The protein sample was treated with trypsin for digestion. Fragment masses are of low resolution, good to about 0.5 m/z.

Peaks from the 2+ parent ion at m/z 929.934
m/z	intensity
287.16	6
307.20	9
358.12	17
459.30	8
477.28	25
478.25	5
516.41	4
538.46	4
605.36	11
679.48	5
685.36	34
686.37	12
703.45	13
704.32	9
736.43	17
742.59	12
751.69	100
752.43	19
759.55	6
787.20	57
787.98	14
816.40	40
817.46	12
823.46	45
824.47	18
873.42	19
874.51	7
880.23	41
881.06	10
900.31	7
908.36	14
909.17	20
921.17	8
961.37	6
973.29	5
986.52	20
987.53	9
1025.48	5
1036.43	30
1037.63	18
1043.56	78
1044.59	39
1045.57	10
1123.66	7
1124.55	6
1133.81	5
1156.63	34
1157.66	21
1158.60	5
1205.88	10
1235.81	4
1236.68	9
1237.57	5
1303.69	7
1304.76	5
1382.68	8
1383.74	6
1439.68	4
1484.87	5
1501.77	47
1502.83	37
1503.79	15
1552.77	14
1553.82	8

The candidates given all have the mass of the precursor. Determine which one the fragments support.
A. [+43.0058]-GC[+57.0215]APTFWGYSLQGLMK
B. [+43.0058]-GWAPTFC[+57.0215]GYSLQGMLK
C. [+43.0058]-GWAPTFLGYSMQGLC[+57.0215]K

C ([+43.0058]-GWAPTFLGYSMQGLC[+57.0215]K).

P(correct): 0.90
Peaks accounted for: b2 287.16; y2 307.20; b3 358.12; y4-H2O 459.30; y4 477.28; y4 isotope 478.25; b5-H2O 538.46; y5 605.36; b6-H2O 685.36; b6-H2O isotope 686.37; b6 703.45; y6 736.43; y13-H2O 2+ 742.59; y13 2+ 751.69; y14 2+ 787.20; b7 816.40; b7 isotope 817.46; y7 823.46; y7 isotope 824.47; b8 873.42; b8 isotope 874.51; y15 2+ 880.23; precursor-H2O 2+ 921.17; y8 986.52; y8 isotope 987.53; y9-H2O 1025.48; b9 1036.43; b9 isotope 1037.63; y9 1043.56; y9 isotope 1044.59; b10 1123.66; b10 isotope 1124.55; y10 1156.63; y10 isotope 1157.66; b11-H2O 1236.68; b11-H2O isotope 1237.57; y11 1303.69; y11 isotope 1304.76; b12 1382.68; b12 isotope 1383.74; b13 1439.68; y13-NH3 1484.87; y13 1501.77; y13 isotope 1502.83; b14 1552.77; b14 isotope 1553.82